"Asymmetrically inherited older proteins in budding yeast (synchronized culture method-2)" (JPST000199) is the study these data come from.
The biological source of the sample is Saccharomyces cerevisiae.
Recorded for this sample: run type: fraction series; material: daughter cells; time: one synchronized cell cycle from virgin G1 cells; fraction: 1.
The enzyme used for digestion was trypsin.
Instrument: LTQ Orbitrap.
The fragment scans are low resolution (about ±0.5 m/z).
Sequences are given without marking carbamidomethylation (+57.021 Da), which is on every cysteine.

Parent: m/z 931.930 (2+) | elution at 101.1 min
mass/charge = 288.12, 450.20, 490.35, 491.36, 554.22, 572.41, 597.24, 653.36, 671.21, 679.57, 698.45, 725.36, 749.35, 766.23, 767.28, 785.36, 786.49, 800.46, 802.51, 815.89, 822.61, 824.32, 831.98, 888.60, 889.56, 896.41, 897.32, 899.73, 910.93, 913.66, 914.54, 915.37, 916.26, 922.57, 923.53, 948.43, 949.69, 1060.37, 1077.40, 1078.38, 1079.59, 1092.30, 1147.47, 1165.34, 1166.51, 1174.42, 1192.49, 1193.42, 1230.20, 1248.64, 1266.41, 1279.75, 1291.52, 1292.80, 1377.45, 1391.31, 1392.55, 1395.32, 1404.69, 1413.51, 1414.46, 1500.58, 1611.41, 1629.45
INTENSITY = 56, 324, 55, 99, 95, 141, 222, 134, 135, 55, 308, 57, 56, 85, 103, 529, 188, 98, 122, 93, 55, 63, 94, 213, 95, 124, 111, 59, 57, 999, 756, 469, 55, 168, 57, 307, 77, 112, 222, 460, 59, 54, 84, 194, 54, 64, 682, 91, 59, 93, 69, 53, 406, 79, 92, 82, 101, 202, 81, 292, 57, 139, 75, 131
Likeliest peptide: SLEEIVDEYSTFSESK
Confidence: very strong, 99%
Modifications: none; Theoretical neutral mass: 1861.8469 Da; Explained intensity: 54%; Bonds covered: 12 of 15; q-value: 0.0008; Protein: NADP-specific glutamate dehydrogenase 2 (GDH3, P39708); Protein's organism: Saccharomyces cerevisiae; Observed mass: 1861.845 Da; Stretches of unproven order: E14-K16
Fragment matches:
  450.20 y4
  554.22 b5-H2O
  572.41 b5
  597.24 y5
  653.36 b6-H2O
  671.21 b6
  698.45 y6
  767.28 y7-H2O or y13^2
  785.36 y7
  786.49 y7 M+1
  831.98 y14^2
  888.60 y15^2
  948.43 y8
  1060.37 y9-NH3 or b9-H2O
  1077.40 y9
  1078.38 b9
  1147.47 b10-H2O
  1165.34 b10
  1166.51 b10 M+1
  1174.42 y10-H2O
  1192.49 y10
  1193.42 y10 M+1
  1266.41 b11
  1291.52 y11
  1404.69 y12
  1413.51 b12
  1414.46 b12 M+1
  1500.58 b13